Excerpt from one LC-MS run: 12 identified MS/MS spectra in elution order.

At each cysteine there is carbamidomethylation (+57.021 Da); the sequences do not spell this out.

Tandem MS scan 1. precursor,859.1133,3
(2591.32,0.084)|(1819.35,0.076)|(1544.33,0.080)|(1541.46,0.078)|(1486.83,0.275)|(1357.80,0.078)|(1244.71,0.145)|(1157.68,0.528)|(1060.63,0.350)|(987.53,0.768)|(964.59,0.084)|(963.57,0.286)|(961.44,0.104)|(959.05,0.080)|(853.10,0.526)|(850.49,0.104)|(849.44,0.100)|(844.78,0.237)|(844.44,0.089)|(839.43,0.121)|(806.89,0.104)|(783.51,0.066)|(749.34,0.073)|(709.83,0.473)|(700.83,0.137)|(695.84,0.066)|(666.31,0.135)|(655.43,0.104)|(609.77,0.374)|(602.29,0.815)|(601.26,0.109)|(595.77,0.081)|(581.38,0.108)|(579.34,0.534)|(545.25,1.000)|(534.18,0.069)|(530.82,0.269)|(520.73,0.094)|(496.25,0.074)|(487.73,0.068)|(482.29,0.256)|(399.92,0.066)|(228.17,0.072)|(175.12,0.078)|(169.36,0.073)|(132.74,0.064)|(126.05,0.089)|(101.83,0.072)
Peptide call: AGTRTDSREDEISPPPPNPVVKGR 90%
Marked peaks: 175.12 = y1, 228.17 = int(VK), 482.29 = y9^2, 487.73 = b9^2, 530.82 = y10^2, 545.25 = b10^2, 579.34 = y11^2, 601.26 = b11-NH3^2, 602.29 = b6, 609.77 = b11^2, 655.43 = y6, 666.31 = b12^2, 700.83 = b13-H2O^2, 709.83 = b13^2, 749.34 = b14-H2O^2, 806.89 = b15^2, 853.10 = precursor-H2O^3, 963.57 = y9, 987.53 = y18^2, 1060.63 = y10, 1157.68 = y11, 1244.71 = y12, 1357.80 = y13, 1486.83 = y14

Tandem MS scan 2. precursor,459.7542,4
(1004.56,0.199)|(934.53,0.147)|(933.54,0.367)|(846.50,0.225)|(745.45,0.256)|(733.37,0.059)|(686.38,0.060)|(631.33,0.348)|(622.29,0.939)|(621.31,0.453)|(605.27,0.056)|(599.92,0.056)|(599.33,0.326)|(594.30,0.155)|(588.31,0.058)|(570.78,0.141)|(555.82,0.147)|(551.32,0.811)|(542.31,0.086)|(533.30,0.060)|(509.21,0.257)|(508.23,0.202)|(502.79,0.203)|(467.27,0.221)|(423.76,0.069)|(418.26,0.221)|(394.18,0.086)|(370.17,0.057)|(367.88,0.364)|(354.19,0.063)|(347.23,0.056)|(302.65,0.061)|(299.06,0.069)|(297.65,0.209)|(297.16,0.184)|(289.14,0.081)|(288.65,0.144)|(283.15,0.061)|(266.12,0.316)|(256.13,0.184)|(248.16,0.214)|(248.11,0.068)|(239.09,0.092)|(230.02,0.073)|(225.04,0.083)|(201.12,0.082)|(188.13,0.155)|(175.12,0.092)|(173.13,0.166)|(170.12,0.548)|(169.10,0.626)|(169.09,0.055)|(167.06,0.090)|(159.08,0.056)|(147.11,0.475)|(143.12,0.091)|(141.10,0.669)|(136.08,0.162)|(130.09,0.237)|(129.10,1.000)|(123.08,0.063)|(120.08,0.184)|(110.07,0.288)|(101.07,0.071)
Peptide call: GAHQN[Deamidated]IIPASTGAAKAVTK 90%; alternatively GAHQ[Deamidated]NIIPASTGAAKAVTK 10%
Positional isomers that this scan does not fully resolve.
Marked peaks (first sequence): 101.07 = a2, 110.07 = immonium H, 129.10 = y1-H2O, 130.09 = y1-NH3, 141.10 = int(PA-CO), 147.11 = y1, 159.08 = int(AS), 169.10 = int(PA), 201.12 = y4-NH3^2, 248.11 = b3-H2O, 248.16 = y2, 256.13 = int(PAS), 266.12 = b3, 302.65 = b6-H2O^2, 347.23 = y3, 367.88 = y12^3, 394.18 = b4, 418.26 = y4, 423.76 = y9^2, 467.27 = y10^2, 502.79 = y11^2, 509.21 = b5, 542.31 = y12-H2O^2, 551.32 = y12^2, 594.30 = a6, 605.27 = b6-NH3, 622.29 = b6, 745.45 = y8, 846.50 = y9, 933.54 = y10, 1004.56 = y11

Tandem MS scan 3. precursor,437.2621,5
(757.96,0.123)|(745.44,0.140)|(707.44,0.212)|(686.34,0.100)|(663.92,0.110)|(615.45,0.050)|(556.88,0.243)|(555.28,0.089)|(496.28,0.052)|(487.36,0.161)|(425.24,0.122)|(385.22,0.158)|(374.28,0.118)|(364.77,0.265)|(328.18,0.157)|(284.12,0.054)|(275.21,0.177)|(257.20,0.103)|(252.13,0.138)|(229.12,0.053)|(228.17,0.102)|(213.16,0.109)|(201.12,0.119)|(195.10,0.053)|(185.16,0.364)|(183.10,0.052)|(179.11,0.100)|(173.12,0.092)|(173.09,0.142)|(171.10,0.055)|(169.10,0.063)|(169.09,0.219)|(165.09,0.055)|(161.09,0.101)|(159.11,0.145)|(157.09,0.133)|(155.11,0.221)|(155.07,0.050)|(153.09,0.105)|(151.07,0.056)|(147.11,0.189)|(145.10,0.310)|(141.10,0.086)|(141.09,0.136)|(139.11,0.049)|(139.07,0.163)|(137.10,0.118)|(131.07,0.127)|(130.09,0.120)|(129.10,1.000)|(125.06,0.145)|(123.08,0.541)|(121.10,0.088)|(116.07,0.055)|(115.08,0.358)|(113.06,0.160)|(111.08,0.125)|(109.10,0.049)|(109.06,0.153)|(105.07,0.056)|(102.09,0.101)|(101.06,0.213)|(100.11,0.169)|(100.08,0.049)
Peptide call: VIDPATATSVDLRDIKIVKK 99%
Marked peaks: 129.10 = y1-H2O, 130.09 = y1-NH3, 147.11 = y1, 185.16 = a2, 213.16 = b2, 257.20 = y2-H2O, 275.21 = y2, 284.12 = int(DPA), 328.18 = b3, 364.77 = y6^2, 374.28 = y3, 385.22 = int(DLR), 425.24 = b4, 487.36 = y4, 496.28 = b5, 556.88 = y9^2, 615.45 = y5, 663.92 = y11^2, 707.44 = y12^2, 757.96 = y13^2

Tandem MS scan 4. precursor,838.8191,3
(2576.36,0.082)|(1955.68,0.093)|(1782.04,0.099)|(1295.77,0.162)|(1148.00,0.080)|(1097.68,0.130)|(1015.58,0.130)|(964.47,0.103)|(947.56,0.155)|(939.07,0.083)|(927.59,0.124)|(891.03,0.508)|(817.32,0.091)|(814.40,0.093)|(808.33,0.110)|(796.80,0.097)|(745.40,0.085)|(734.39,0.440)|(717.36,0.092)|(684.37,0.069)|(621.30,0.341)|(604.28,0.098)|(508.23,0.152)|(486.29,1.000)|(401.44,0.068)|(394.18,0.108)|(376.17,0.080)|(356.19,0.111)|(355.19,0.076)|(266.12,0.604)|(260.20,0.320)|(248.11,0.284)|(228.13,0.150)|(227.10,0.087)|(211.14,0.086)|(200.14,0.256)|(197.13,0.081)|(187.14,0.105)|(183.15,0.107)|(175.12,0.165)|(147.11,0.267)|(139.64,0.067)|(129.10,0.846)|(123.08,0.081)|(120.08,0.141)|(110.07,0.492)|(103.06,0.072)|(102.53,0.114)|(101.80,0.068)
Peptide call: GAHQNIIPASTGAAKAVTKVIPELK 90%
Marked peaks: 110.07 = immonium H, 129.10 = y1-H2O, 147.11 = y1, 183.15 = int(IP-CO), 200.14 = int(AK), 211.14 = int(IP), 227.10 = int(PE), 228.13 = int(NI), 248.11 = b3-H2O, 260.20 = y2, 266.12 = b3, 356.19 = int(QNI), 376.17 = b4-H2O, 394.18 = b4, 486.29 = y4, 508.23 = b5, 604.28 = b6-NH3, 621.30 = b6, 717.36 = b7-NH3, 734.39 = b7, 891.03 = y18^2, 927.59 = y8, 939.07 = y19-NH3^2, 947.56 = y19^2, 1097.68 = y10

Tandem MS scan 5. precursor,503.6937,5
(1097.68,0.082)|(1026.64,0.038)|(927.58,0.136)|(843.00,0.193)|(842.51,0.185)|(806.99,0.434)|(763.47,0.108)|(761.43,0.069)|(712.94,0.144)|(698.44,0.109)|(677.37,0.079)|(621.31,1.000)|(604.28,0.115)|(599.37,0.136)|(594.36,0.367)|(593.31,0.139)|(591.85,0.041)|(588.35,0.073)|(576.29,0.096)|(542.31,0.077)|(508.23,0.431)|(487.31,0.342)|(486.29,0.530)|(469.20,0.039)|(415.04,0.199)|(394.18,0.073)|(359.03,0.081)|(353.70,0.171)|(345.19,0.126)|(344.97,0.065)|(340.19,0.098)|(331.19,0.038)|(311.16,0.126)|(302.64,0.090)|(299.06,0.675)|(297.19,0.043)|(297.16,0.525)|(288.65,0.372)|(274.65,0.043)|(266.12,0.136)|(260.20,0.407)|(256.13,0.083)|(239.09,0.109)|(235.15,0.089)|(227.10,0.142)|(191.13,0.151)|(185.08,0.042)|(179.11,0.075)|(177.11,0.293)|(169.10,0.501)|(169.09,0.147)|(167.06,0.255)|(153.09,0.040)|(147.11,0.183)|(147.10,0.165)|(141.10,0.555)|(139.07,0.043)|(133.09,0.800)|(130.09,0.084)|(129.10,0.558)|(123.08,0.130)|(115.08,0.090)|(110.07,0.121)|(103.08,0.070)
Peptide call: GAHQNIIPASTGAAKAVTKVIPELK 99%
Marked peaks: 110.07 = immonium H, 129.10 = y1-H2O, 130.09 = y1-NH3, 147.11 = y1, 256.13 = int(PAS), 260.20 = y2, 266.12 = b3, 302.64 = b6-NH3^2, 311.16 = b6^2, 340.19 = int(IPE), 394.18 = b4, 486.29 = y4, 508.23 = b5, 593.31 = a6, 594.36 = y18^3, 599.37 = y5, 604.28 = b6-NH3, 621.31 = b6, 698.44 = y6, 712.94 = y14^2, 763.47 = y15^2, 806.99 = y16^2, 842.51 = y17^2, 927.58 = y8, 1026.64 = y9, 1097.68 = y10

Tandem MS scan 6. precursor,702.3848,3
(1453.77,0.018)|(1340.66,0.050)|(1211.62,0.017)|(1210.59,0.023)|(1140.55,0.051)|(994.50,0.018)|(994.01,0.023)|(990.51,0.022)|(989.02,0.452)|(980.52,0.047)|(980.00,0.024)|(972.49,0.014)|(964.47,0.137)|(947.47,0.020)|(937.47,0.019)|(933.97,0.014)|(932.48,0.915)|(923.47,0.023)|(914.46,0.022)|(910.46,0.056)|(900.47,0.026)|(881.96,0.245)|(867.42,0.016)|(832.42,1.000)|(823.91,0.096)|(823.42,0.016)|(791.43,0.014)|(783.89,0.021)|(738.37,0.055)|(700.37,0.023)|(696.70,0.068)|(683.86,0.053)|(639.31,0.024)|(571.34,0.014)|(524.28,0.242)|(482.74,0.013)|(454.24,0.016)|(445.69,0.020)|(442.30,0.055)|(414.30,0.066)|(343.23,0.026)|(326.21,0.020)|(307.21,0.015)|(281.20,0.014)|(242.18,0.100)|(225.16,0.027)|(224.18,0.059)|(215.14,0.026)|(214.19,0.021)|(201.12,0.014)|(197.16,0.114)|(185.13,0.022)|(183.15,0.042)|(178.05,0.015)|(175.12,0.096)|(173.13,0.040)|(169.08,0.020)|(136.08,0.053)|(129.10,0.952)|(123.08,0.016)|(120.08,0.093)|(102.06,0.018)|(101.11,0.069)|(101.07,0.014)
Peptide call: KLTVPAERFVPEVDTFTR 99%
Marked peaks: 101.11 = a1, 102.06 = immonium E, 120.08 = immonium F, 173.13 = int(TV-CO), 175.12 = y1, 201.12 = int(TV), 214.19 = a2, 215.14 = int(LT), 224.18 = b2-H2O, 225.16 = b2-NH3, 242.18 = b2, 326.21 = b3-NH3, 343.23 = b3, 414.30 = a4, 442.30 = b4, 454.24 = int(PAER), 482.74 = y8^2, 524.28 = y4, 571.34 = b10^2, 639.31 = y5, 683.86 = y11^2, 696.70 = precursor-NH3^3, 700.37 = int(PAERFV), 738.37 = y6, 783.89 = y13^2, 791.43 = b14^2, 823.42 = y14-H2O^2, 823.91 = y14-NH3^2, 832.42 = y14^2, 867.42 = y7, 881.96 = y15^2, 923.47 = y16-H2O^2, 932.48 = y16^2, 964.47 = y8, 980.52 = y17-NH3^2, 989.02 = y17^2, 1210.59 = y10

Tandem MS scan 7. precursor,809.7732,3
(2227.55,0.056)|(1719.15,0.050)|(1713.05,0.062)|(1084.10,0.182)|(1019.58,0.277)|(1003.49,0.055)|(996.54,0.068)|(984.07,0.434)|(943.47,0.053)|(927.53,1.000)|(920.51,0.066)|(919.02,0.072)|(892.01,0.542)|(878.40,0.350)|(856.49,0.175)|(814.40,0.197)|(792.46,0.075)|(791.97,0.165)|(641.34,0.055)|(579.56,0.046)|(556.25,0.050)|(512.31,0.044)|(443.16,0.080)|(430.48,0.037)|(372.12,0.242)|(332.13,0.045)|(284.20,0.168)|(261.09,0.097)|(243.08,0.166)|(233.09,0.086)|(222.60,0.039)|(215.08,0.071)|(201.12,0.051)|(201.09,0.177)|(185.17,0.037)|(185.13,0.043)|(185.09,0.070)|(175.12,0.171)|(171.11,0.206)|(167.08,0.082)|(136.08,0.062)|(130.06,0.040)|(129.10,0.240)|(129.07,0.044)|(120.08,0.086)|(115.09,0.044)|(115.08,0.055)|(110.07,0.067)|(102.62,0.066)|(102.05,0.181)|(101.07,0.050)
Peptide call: EMEALAAETNLLLAQKQRLER 90%
Marked peaks: 101.07 = immonium Q, 102.05 = a1, 175.12 = y1, 185.13 = int(AL), 201.09 = int(EA), 233.09 = a2, 243.08 = b2-H2O, 261.09 = b2, 332.13 = int(MEA), 372.12 = b3-H2O, 443.16 = b4-H2O, 556.25 = b5-H2O, 791.97 = y13^2, 856.49 = y14^2, 892.01 = y15^2, 919.02 = y16-NH3^2, 927.53 = y16^2, 984.07 = y17^2, 1019.58 = y18^2, 1084.10 = y19^2

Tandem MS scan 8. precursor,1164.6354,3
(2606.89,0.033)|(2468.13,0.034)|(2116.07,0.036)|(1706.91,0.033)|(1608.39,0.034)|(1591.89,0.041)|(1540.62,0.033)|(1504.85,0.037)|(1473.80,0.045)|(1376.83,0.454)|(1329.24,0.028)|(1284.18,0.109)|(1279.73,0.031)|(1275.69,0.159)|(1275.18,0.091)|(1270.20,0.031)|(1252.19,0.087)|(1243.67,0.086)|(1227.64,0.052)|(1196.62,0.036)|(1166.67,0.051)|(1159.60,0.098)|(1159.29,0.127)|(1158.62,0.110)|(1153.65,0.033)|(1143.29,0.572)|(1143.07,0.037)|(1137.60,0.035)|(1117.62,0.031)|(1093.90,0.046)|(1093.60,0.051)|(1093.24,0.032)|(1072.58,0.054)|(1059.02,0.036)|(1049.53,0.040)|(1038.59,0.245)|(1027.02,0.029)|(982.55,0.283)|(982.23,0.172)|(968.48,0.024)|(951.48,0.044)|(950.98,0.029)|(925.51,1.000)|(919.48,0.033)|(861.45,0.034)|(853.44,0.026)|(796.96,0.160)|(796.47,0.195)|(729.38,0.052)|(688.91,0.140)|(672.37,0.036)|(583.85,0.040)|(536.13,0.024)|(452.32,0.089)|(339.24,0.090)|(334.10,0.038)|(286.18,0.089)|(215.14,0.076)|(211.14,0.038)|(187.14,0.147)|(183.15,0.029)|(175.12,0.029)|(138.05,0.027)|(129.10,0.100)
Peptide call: TIAM[Oxidation]DGTEGLVRGQKVLDSGAPIKIPVGPETLGR 90%
Marked peaks: 175.12 = y1, 183.15 = int(PI-CO), 187.14 = a2, 211.14 = int(PI), 215.14 = b2, 286.18 = b3, 334.10 = int(AM[Oxidation]D), 339.24 = int(PIK), 452.32 = int(PIKI), 583.85 = y11^2, 672.37 = y6, 688.91 = y13^2, 729.38 = y7, 796.47 = y16^2, 925.51 = y9, 950.98 = b18^2, 951.48 = b18^2 M+1, 1038.59 = y10, 1049.53 = b21-H2O^2, 1158.62 = precursor-H2O^3, 1166.67 = y11, 1196.62 = b12-CH4SO, 1227.64 = b24^2, 1275.18 = b25-H2O^2, 1275.69 = b25-NH3^2, 1284.18 = b25^2, 1376.83 = y13, 1591.89 = y16, 2116.07 = b21

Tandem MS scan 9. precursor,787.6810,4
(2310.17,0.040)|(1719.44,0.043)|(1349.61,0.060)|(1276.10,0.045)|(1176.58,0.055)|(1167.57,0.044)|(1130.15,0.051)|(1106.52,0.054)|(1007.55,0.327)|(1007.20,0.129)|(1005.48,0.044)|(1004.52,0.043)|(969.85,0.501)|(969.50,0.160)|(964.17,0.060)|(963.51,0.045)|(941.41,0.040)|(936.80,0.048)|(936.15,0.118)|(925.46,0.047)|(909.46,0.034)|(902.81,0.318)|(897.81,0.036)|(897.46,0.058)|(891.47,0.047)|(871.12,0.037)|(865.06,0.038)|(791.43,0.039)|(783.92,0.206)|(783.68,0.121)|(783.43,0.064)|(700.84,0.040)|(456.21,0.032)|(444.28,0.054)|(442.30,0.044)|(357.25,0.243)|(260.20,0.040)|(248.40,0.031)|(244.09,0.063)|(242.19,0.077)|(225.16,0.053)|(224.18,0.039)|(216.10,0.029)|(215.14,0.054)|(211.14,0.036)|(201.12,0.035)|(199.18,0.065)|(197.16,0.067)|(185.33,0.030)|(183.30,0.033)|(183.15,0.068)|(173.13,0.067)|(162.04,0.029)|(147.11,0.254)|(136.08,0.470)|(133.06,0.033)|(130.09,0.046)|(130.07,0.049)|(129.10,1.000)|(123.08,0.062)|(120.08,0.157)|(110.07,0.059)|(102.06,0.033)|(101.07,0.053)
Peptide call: KLTVPAERFVPEVDTFTRTTNSTLSPLK 90%
Marked peaks: 102.06 = immonium E, 120.08 = immonium F, 129.10 = y1-H2O, 130.09 = y1-NH3, 147.11 = y1, 224.18 = b2-H2O, 225.16 = b2-NH3, 242.19 = b2, 260.20 = y2, 357.25 = y3, 442.30 = b4, 444.28 = y4, 783.43 = precursor-NH3^4, 783.68 = precursor-NH3^4 M+1, 783.92 = y14^2, 791.43 = b14^2, 902.81 = y24^3, 963.51 = b26^3, 969.50 = y26^3, 1007.20 = y27^3

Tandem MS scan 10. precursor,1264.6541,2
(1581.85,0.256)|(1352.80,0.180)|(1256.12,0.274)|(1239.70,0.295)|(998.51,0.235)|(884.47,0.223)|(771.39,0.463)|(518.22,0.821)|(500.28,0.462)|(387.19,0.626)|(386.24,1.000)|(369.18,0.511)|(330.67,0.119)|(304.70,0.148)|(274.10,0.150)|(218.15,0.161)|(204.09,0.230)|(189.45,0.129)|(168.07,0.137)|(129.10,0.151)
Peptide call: DASLMVTNDGATILKNIGVDNPAAK 90%
Marked peaks: 129.10 = y1-H2O, 218.15 = y2, 274.10 = b3, 369.18 = b4-H2O, 386.24 = y4, 387.19 = b4, 500.28 = y5, 518.22 = b5, 771.39 = y8, 884.47 = y9, 998.51 = y10, 1239.70 = y12, 1256.12 = precursor-NH3^2, 1352.80 = y13

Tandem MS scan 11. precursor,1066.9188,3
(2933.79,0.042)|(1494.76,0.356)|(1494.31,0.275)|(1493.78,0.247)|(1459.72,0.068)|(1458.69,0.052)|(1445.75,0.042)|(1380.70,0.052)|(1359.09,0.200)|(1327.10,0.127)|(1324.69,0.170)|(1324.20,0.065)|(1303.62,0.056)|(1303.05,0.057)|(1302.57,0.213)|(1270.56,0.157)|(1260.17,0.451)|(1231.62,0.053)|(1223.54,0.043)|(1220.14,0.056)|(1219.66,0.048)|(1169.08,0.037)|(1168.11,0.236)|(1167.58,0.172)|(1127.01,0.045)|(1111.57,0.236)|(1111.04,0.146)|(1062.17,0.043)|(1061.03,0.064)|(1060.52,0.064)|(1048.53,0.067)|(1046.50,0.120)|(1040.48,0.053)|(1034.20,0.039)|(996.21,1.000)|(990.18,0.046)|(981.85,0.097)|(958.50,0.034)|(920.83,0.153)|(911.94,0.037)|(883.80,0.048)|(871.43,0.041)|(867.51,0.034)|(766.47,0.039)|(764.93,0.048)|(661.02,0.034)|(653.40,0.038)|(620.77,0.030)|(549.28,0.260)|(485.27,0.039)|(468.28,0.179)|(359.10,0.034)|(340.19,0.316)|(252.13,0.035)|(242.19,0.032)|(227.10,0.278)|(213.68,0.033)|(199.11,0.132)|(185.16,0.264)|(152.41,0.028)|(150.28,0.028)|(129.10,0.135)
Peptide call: VIPELKGKLTGMAFRVPTPDVSVVDLTCR 90%
Marked peaks: 185.16 = a2, 549.28 = y4, 653.40 = int(PELKGK), 1048.53 = y9, 1060.52 = y19^2, 1111.04 = y20^2, 1167.58 = y21^2, 1231.62 = y22^2, 1260.17 = y23^2, 1324.20 = y24^2, 1458.69 = y13, 1493.78 = y27^2

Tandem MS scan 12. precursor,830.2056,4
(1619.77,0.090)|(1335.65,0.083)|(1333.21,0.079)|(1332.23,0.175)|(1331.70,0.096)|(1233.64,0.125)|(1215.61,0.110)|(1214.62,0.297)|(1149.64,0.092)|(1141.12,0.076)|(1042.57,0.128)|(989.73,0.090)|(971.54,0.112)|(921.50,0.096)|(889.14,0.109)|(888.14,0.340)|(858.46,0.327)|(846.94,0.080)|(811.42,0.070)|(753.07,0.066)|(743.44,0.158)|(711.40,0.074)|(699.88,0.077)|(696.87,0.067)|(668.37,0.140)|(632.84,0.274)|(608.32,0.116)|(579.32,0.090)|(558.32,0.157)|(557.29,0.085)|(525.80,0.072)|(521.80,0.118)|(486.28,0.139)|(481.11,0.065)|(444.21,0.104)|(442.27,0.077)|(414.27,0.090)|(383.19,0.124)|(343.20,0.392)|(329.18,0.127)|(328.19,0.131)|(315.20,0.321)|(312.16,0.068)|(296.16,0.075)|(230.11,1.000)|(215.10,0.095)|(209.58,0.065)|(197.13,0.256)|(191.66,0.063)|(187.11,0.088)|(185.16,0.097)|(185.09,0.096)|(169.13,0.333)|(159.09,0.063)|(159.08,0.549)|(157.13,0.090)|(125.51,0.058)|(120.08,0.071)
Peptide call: TGAIVDVPVGEELLGRVVDALGN[Deamidated]AIDGKGPIGSK 90%
Marked peaks: 159.08 = b2, 169.13 = int(VP-CO), 187.11 = int(VD-CO), 197.13 = int(VP), 215.10 = int(VD), 230.11 = b3, 315.20 = a4, 328.19 = int(IVD), 343.20 = b4, 383.19 = int(PVGE), 442.27 = b5, 486.28 = y10^2, 521.80 = y11^2, 557.29 = b6, 558.32 = y6, 579.32 = y12^2, 699.88 = y15^2, 743.44 = y8, 858.46 = y9, 888.14 = y27^3, 971.54 = y10, 1042.57 = y11, 1214.62 = y13, 1233.64 = y25^2, 1331.70 = y27^2

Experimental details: Taxonomy: Homo sapiens. Protease: trypsin. How were the ions fragmented? By HCD.